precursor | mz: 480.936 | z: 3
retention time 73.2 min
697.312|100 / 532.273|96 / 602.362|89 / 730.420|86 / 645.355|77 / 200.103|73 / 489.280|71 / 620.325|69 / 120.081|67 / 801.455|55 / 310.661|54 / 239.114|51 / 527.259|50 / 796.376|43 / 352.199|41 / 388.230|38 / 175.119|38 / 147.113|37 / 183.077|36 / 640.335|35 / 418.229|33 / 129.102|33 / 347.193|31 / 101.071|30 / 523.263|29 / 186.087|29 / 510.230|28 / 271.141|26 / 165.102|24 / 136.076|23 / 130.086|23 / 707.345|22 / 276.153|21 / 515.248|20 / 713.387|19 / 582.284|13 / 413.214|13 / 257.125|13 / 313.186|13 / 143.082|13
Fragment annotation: 175.119 [y1 +R], 388.230 [y3 +VN], 489.280 [y4 +T], 602.362 [y5 +L], 730.420 [y6 +Q], 801.455 [y7 +A], 200.103 [b2 +AQ], 271.141 [b3 +A], 413.214 [b5 +AA], 527.259 [b6 +N], 640.335 [b7 +I], 713.387 [y6-NH3], 183.077 [b2-NH3], 510.230 [b6-NH3], 257.125 [int(AAN)], 313.186 [int(IAQ)], 101.071 [immonium Q]
ID: AQAAANIAQLTVNR
How sure: almost certain
Elemental formula: C60H105N21O20
Matched intensity: 43%
Precursor neutral mass: 1439.786 Da
Residues whose order the peaks leave open: A1-Q2, V12-N13
Another precursor seems to contribute: THLTEDVINAAEK [z=3] - 147.113 [y1], 239.114 [b2], 276.153 [y2], 347.193 [y3], 352.199 [b3], 418.229 [y4], 532.273 [y5], 582.284 [b5], 645.355 [y6], 697.312 [b6]

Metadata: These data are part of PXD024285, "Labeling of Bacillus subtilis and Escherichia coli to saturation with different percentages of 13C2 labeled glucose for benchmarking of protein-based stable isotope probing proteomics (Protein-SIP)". Species listed for the study: Escherichia coli and Bacillus subtilis subsp. subtilis 6051-HGW. Recorded for this sample: strain: K12; material: cells; medium: M9 minimal medium with glucose; treatment: glucose-2-13C labeling; dose: 0% 13C2 glucose (natural abundance). The protease used was trypsin. For these measurements the instrument was Q Exactive Plus and fragmentation was done by HCD.